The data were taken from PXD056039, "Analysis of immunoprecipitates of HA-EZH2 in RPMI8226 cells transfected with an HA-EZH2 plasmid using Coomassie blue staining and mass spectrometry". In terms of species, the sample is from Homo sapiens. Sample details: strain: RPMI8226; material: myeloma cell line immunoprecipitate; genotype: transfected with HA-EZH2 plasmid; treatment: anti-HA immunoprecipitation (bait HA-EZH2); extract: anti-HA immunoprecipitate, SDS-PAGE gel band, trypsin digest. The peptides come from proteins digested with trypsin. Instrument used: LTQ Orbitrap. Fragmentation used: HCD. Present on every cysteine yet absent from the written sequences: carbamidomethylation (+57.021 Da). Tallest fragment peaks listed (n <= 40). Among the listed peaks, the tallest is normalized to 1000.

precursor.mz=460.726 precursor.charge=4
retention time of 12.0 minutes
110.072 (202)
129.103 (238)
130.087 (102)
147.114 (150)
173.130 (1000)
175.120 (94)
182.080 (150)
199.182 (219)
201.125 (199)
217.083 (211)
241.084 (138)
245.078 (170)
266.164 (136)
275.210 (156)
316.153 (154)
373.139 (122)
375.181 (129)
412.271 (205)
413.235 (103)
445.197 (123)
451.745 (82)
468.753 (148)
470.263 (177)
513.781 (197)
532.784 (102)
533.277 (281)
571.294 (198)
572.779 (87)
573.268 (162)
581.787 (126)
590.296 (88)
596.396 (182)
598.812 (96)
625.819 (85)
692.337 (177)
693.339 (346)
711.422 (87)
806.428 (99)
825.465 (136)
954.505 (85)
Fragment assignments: 147.114 -> y1 +K; 275.210 -> y2 +K; 412.271 -> y3 +H; 596.396 -> y5 +AL; 711.422 -> y6 +D; 825.465 -> y7 +N; 413.235 -> y7^2; 954.505 -> y8 +E; 598.812 -> y10^2 +NQ; 201.125 -> b2 +SL; 316.153 -> b3 +D; 445.197 -> b4 +E; 129.103 -> y1-H2O; 130.087 -> y1-NH3; 468.753 -> y8-H2O^2; 532.784 -> y9-H2O^2; 533.277 -> y9-NH3^2; 590.296 -> y10-NH3^2; 625.819 -> y11-NH3^2; 173.130 -> a2; 217.083 -> int(DE-CO); 245.078 -> int(DE); 266.164 -> int(HK); 373.139 -> int(DEQ); 110.072 -> imm. H
First choice: SLDEQANQENDALHKK
ID confidence: 99%
Theoretical neutral mass: 1838.8759 Da; Intensity explained: 66%; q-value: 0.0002; Taxon: Homo sapiens